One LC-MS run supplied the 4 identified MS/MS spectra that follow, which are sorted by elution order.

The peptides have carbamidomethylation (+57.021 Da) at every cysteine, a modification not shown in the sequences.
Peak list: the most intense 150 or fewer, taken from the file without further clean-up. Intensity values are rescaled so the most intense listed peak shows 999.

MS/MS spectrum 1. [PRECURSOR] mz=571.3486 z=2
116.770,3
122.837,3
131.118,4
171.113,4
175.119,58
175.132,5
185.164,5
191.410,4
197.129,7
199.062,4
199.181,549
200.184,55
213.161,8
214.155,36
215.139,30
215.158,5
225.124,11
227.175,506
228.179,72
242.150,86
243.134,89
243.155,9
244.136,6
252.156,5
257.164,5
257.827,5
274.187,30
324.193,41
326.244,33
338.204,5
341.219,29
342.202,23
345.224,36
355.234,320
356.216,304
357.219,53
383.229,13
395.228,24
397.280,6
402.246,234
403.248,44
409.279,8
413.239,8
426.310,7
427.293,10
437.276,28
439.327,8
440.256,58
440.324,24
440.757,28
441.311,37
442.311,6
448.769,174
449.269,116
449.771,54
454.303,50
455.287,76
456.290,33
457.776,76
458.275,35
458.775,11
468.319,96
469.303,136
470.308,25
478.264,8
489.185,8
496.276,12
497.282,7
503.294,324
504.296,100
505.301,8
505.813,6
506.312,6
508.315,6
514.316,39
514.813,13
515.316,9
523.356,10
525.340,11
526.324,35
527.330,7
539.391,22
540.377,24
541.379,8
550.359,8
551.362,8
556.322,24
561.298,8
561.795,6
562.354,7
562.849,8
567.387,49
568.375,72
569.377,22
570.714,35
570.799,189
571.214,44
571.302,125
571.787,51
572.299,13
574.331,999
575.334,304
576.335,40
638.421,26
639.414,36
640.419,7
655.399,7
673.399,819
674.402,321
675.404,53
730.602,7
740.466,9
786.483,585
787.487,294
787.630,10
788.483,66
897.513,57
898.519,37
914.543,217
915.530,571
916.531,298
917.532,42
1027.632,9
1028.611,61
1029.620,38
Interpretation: ILQ(+0.98)LVATGAVR, fairly confident, 95%; ILQLVATGAVR selected as M+1, doubtful, 5%
The extra dalton could be deamidation or an isotope peak.
Fragment annotation under the best match: 171.11 VA internal | 175.12 y1+ | 185.16 LV-CO internal | 199.18 a2+ | 200.18 a2+ isotope | 213.16 LV internal | 215.14 LQ(+0.98)-CO internal | 227.18 b2+ | 228.18 b2+ isotope | 243.13 LQ(+0.98) internal | 244.14 LQ(+0.98) internal isotope | 257.16 y2-NH3+ | 274.19 y2+ | 338.20 b3-H2O+ | 342.20 Q(+0.98)LV internal | 345.22 y3+ | 356.22 b3+ | 357.22 b3+ isotope | 402.25 y4+ | 403.25 y4+ isotope | 413.24 Q(+0.98)LVA internal | 441.31 a4+ | 442.31 a4+ isotope | 455.29 LQ(+0.98)LV internal | 456.29 LQ(+0.98)LV internal isotope | 469.30 b4+ | 470.31 b4+ isotope | 503.29 y5+ | 504.30 y5+ isotope | 505.30 y5+ 2nd isotope | 540.38 a5+ | 541.38 a5+ isotope | 550.36 b5-H2O+ | 556.32 y6-H2O+ | 568.38 b5+ | 569.38 b5+ isotope | 574.33 y6+ | 575.33 y6+ isotope | 576.34 y6+ 2nd isotope | 639.41 b6+ | 640.42 b6+ isotope | 673.40 y7+ | 674.40 y7+ isotope | 675.40 y7+ 2nd isotope | 786.48 y8+ | 787.49 y8+ isotope | 788.48 y8+ 2nd isotope | 897.51 y9-H2O+ | 898.52 y9-H2O+ isotope | 915.53 y9+ | 916.53 y9+ isotope | 917.53 y9+ 2nd isotope | 1028.61 y10+ | 1029.62 y10+ isotope

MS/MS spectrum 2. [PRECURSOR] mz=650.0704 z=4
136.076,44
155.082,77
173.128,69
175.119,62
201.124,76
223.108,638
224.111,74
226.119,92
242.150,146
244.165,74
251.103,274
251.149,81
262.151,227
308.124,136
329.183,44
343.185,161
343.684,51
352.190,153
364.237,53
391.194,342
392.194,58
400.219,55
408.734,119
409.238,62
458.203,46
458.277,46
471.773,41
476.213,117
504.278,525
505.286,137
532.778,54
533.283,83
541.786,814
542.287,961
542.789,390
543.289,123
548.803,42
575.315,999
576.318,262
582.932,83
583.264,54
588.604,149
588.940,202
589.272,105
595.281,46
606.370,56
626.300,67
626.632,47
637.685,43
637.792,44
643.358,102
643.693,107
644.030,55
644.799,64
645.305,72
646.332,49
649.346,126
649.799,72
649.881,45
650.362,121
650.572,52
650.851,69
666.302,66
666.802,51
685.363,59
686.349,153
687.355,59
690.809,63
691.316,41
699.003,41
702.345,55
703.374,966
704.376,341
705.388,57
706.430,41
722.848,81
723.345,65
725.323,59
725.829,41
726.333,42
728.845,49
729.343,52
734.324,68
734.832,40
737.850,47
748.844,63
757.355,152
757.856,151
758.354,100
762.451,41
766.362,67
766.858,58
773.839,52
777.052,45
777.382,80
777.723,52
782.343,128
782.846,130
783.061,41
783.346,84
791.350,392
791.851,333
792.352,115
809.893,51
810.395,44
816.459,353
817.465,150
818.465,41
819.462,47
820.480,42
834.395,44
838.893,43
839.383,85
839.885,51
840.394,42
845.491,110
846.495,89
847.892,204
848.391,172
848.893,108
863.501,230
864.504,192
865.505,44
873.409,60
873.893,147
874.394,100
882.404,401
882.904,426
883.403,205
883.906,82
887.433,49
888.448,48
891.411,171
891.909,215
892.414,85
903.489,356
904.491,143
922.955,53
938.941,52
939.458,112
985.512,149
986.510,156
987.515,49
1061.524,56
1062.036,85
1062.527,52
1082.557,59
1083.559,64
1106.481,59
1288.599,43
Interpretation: SYGPAPGAGHVQEESNLSLQALESR, confident, 99%
Fragment annotation: 136.08 imm. Y | 155.08 GP internal | 173.13 LS-CO internal | 175.12 y1+ | 201.12 LS internal | 223.11 a2+ | 224.11 a2+ isotope | 226.12 GPA internal | 242.15 LQ internal | 251.10 b2+ | 262.15 y2+ | 308.12 b3+ | 329.18 SLQ internal | 343.19 y6-H2O++ | 343.68 y6-H2O++ isotope | 352.19 y6++ | 391.19 y3+ | 392.19 y3+ isotope | 400.22 y7-NH3++ | 408.73 y7++ | 409.24 y7++ isotope | 458.20 b5-H2O+ | 476.21 b5+ | 504.28 y4+ | 505.29 y4+ isotope | 575.32 y5+ | 576.32 y5+ isotope | 685.36 y6-H2O+ | 686.35 y6-NH3+ | 687.36 y6-NH3+ isotope | 690.81 b14++ | 691.32 b14++ isotope | 703.37 y6+ | 704.38 y6+ isotope | 725.32 b15-H2O++ | 725.83 b15-H2O++ isotope | 726.33 b15-H2O++ 2nd isotope | 734.32 b15++ | 734.83 b15++ isotope | 782.34 b16-H2O++ | 782.85 b16-H2O++ isotope | 783.06 y23+++ | 783.35 b16-H2O++ 2nd isotope | 791.35 b16++ | 791.85 b16++ isotope | 792.35 b16++ 2nd isotope | 816.46 y7+ | 817.47 y7+ isotope | 818.47 y7+ 2nd isotope | 838.89 b17-H2O++ | 839.38 b17-NH3++ | 839.89 b17-NH3++ isotope | 840.39 b17-NH3++ 2nd isotope | 847.89 b17++ | 848.39 b17++ isotope | 848.89 b17++ 2nd isotope | 882.40 b18-H2O++ | 882.90 b18-H2O++ isotope | 883.40 b18-H2O++ 2nd isotope | 883.91 b18-H2O++ 3rd isotope | 891.41 b18++ | 891.91 b18++ isotope | 892.41 b18++ 2nd isotope | 903.49 y8+ | 904.49 y8+ isotope | 938.94 b19-H2O++ | 1061.52 y20++

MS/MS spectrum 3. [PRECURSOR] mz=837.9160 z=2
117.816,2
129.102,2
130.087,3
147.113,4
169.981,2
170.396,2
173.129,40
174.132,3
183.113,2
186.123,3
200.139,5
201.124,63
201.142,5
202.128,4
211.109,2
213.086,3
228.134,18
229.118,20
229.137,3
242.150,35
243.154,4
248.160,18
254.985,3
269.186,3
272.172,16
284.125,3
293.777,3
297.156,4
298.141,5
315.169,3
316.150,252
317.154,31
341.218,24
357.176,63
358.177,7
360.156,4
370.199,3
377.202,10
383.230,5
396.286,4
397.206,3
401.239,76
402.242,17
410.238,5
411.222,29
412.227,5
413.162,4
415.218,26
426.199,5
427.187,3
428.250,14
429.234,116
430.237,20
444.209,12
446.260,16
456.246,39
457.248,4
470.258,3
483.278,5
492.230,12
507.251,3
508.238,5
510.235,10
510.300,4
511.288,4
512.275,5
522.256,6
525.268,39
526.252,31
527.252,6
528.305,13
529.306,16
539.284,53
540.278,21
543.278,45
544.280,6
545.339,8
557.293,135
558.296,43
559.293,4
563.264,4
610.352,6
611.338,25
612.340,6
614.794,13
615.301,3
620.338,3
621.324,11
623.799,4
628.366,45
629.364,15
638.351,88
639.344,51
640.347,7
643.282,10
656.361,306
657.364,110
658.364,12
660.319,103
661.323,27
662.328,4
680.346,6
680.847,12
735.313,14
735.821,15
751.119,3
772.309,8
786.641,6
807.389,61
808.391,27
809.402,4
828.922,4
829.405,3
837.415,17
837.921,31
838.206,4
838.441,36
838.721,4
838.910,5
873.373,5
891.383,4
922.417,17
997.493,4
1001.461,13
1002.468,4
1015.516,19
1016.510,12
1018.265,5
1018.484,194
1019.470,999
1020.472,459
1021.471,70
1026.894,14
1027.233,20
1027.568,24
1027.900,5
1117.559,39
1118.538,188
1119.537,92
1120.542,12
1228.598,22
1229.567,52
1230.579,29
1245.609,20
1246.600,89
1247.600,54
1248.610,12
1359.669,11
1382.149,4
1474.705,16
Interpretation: SLDIQVPN(+0.98)FPADETK, confident, 99%
Fragment annotation: 129.10 y1-H2O+ | 130.09 y1-NH3+ | 147.11 y1+ | 173.13 a2+ | 174.13 a2+ isotope | 183.11 b2-H2O+ | 200.14 QV-CO internal | 201.12 b2+ | 202.13 b2+ isotope | 213.09 PN(+0.98) internal | 228.13 QV internal | 229.12 LD internal | 229.14 QV internal isotope | 242.15 IQ internal | 243.15 IQ internal isotope | 248.16 y2+ | 284.13 PAD internal | 298.14 b3-H2O+ | 316.15 b3+ | 317.15 b3+ isotope | 341.22 IQV internal | 357.18 DIQ internal | 358.18 DIQ internal isotope | 360.16 PN(+0.98)F internal | 377.20 y3+ | 401.24 a4+ | 402.24 a4+ isotope | 411.22 b4-H2O+ | 412.23 b4-H2O+ isotope | 429.23 b4+ | 430.24 b4+ isotope | 456.25 DIQV internal | 457.25 DIQV internal isotope | 470.26 LDIQ internal | 492.23 y4+ | 510.24 y9++ | 539.28 b5-H2O+ | 557.29 b5+ | 558.30 b5+ isotope | 563.26 y5+ | 614.79 y11-H2O++ | 615.30 y11-H2O++ isotope | 623.80 y11++ | 628.37 a6+ | 638.35 b6-H2O+ | 656.36 b6+ | 657.36 b6+ isotope | 658.36 b6+ 2nd isotope | 660.32 y6+ | 661.32 y6+ isotope | 662.33 y6+ 2nd isotope | 680.35 y12++ | 807.39 y7+ | 808.39 y7+ isotope | 829.41 p-NH3++ | 837.92 p++ | 922.42 y8+ | 997.49 b9-H2O+ | 1001.46 y9-H2O+ | 1002.47 y9-H2O+ isotope | 1015.52 b9+ | 1019.47 y9+ | 1020.47 y9+ isotope | 1021.47 y9+ 2nd isotope | 1118.54 y10+ | 1119.54 y10+ isotope | 1120.54 y10+ 2nd isotope | 1229.57 y11-NH3+ | 1230.58 y11-NH3+ isotope | 1246.60 y11+ | 1247.60 y11+ isotope | 1248.61 y11+ 2nd isotope | 1359.67 y12+ | 1474.71 y13+

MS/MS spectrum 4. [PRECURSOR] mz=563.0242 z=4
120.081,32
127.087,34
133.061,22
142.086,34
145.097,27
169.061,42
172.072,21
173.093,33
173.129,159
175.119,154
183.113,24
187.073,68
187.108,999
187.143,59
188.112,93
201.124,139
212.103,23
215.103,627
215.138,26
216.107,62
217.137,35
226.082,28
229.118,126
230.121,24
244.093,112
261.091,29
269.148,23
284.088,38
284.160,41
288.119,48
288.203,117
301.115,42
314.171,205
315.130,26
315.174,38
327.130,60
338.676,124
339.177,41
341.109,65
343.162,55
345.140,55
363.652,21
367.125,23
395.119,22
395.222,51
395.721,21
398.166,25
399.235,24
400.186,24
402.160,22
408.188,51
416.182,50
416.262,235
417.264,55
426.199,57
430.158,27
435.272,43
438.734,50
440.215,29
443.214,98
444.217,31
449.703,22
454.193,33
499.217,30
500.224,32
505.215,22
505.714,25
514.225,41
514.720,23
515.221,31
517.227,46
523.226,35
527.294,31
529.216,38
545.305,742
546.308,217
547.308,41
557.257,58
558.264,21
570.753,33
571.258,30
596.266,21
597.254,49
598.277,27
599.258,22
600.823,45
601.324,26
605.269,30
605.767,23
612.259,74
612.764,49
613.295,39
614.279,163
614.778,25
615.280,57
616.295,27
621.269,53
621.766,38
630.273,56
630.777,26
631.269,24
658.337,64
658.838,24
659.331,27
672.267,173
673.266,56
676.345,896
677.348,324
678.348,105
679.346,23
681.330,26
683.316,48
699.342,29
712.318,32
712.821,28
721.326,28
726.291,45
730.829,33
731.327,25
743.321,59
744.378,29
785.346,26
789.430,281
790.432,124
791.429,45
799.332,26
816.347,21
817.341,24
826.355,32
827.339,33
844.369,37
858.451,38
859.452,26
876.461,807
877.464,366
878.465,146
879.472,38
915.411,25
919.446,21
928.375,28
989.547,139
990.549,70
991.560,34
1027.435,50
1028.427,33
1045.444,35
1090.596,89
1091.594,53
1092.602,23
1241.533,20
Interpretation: DVVENGETADQTLSLMEQLR selected as M+1, fairly confident, 90%
Fragment annotation: 145.10 TA-CO internal | 169.06 GE-H2O internal | 172.07 NG internal | 173.09 TA internal | 173.13 LS-CO internal | 175.12 y1+ | 183.11 LS-H2O internal | 187.07 GE internal | 187.11 a2+ | 187.14 TL-CO internal | 188.11 a2+ isotope | 201.12 LS internal | 215.10 b2+ | 215.14 TL internal | 216.11 b2+ isotope | 226.08 EN-H2O internal | 229.12 VE internal | 230.12 VE internal isotope | 244.09 EN internal | 261.09 ME internal | 288.12 GET internal | 288.20 y2+ | 301.12 ENG internal | 314.17 b3+ | 315.13 ADQ internal | 315.17 b3+ isotope | 327.13 DQT-H2O internal | 338.68 y5++ | 339.18 y5++ isotope | 343.16 VEN internal | 345.14 DQT internal | 395.22 y6++ | 395.72 y6++ isotope | 399.24 y3-NH3+ | 400.19 VENG internal | 402.16 NGET internal | 416.18 TADQ internal | 416.26 y3+ | 417.26 y3+ isotope | 430.16 ENGE internal | 438.73 y7++ | 443.21 b4+ | 444.22 b4+ isotope | 527.29 y4-H2O+ | 545.31 y4+ | 546.31 y4+ isotope | 547.31 y4+ 2nd isotope | 557.26 b5+ | 558.26 b5+ isotope | 596.27 b6-H2O+ | 597.25 b6-NH3+ | 600.82 y10-H2O++ | 601.32 y10-H2O++ isotope | 614.28 b6+ | 615.28 b6+ isotope | 658.34 y5-H2O+ | 676.35 y5+ | 677.35 y5+ isotope | 678.35 y5+ 2nd isotope | 679.35 y5+ 3rd isotope | 726.29 b7-NH3+ | 743.32 b7+ | 744.38 y13-H2O++ | 789.43 y6+ | 790.43 y6+ isotope | 791.43 y6+ 2nd isotope | 826.36 b8-H2O+ | 827.34 b8-NH3+ | 844.37 b8+ | 858.45 y7-H2O+ | 859.45 y7-H2O+ isotope | 876.46 y7+ | 877.46 y7+ isotope | 878.47 y7+ 2nd isotope | 879.47 y7+ 3rd isotope | 915.41 b9+ | 989.55 y8+ | 990.55 y8+ isotope | 991.56 y8+ 2nd isotope | 1090.60 y9+ | 1091.59 y9+ isotope | 1092.60 y9+ 2nd isotope | 1241.53 b12-H2O+

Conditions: Species: Homo sapiens. Digestion: trypsin. The method of fragmentation was HCD.